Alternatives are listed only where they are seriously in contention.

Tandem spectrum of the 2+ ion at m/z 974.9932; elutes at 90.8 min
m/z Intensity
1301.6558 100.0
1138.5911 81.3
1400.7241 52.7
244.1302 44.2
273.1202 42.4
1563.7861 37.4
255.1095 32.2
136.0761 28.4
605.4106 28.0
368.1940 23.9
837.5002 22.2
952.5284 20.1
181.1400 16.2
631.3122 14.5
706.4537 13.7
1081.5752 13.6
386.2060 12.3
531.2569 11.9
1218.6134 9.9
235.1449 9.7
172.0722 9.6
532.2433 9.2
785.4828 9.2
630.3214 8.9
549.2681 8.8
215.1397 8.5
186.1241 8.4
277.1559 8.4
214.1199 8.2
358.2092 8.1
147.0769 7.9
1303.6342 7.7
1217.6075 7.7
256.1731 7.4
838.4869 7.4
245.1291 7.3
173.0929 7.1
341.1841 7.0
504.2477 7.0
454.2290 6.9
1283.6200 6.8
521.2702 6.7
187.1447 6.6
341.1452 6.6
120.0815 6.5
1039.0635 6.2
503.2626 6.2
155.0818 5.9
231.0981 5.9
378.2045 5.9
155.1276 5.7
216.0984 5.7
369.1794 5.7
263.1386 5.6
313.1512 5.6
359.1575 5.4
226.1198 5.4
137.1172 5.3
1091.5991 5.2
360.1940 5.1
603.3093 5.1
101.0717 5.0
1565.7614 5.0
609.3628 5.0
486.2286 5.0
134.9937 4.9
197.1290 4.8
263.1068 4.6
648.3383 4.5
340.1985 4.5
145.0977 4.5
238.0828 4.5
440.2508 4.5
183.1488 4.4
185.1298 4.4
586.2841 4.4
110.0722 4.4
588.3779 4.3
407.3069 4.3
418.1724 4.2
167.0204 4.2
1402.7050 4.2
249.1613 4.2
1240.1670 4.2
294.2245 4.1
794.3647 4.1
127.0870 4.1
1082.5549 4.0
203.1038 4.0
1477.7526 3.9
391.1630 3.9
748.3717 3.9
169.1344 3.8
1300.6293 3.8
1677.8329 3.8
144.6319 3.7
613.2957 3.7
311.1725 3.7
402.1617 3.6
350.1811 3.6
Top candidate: GNTLYVYGEDMTPTLLR(+6) (confidence 0.98)
Mods: a heavy SILAC label on R17
Molecular formula: C80[13C]6H135N21O28S
Monoisotopic mass: 1947.9707 Da
Observed mass: 1947.972 Da
Order not shown by the fragments: G1-N2, P13-T14
Peak assignments: 1301.6558 y11+ | 1138.5911 y10+ | 1400.7241 y12+ | 273.1202 b3+ | 1563.7861 y13+ | 255.1095 b3-H2O+ | 136.0761 Imm-Y | 605.4106 y5+ | 368.1940 b4-H2O+ | 837.5002 y7+ | 952.5284 y8+ | 181.1400 y1+ | 631.3122 b6-NH3+ | 706.4537 y6+ | 1081.5752 y9+ | 386.2060 b4+ | 531.2569 b5-H2O+ | 235.1449 int(YV-CO) | 172.0722 b2+ | 532.2433 b5-NH3+ | 630.3214 b6-H2O+ | 549.2681 b5+ | 215.1397 int(TL) | 277.1559 int(LY) | 358.2092 a4+ | 521.2702 a5+ | 187.1447 int(TL-CO) | 378.2045 int(TLY) | 216.0984 int(NT) | 369.1794 b4-NH3+ | 263.1386 int(YV) | 360.1940 int(TLY-H2O) | 197.1290 int(TL-H2O) | 648.3383 b6+ | 588.3779 y5-NH3+ | 407.3069 y3+ | 249.1613 int(LY-CO) | 294.2245 y2+

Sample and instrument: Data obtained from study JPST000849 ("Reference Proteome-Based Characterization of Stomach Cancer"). The sample is from Homo sapiens. Recorded for this sample: strain: SNU-16; material: cells; health: stomach cancer; fraction: fraction 6. Digested with trypsin. Spectra were recorded on Q Exactive using HCD fragmentation.